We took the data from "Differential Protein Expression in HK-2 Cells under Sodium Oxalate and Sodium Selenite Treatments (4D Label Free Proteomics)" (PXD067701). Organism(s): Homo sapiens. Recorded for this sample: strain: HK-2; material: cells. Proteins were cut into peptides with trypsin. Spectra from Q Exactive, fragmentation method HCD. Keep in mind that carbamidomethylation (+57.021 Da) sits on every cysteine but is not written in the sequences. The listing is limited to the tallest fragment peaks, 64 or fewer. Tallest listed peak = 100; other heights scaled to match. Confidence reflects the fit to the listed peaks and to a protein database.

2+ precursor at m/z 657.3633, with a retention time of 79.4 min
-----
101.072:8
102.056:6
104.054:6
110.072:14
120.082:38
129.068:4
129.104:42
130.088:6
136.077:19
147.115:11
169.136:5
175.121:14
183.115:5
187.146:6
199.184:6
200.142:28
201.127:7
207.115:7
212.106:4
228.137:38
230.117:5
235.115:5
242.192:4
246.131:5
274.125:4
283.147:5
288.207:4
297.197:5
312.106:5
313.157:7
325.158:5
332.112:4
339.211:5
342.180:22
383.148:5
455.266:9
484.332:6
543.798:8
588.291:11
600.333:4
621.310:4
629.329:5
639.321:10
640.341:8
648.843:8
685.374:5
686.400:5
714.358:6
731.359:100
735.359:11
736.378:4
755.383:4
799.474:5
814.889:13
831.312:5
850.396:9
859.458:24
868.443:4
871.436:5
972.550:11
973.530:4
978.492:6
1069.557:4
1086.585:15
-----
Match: NLNLKPGECLR
How sure: near certain, 99%
Modified residues: only the fixed ones | Chemical formula: C55H96N18O17S | Monoisotopic mass: 1312.6922 Da | Error: +15.1 ppm | Intensity explained: 46% | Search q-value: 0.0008 | Stretches of unproven order: P6-C9
Peak labels: 102.06 is E immonium | 175.12 is y1 | 200.14 is a2 | 228.14 is b2 | 246.13 is int CL-CO | 274.13 is int CL | 288.21 is y2 | 325.16 is b3-NH3 | 342.18 is b3 | 455.27 is b4 | 543.80 is y9 2+ | 600.33 is y10 2+ | 648.84 is parent-NH3 2+ | 731.36 is y6 | 859.46 is y7 | 972.55 is y8 | 1069.56 is y9-NH3 | 1086.59 is y9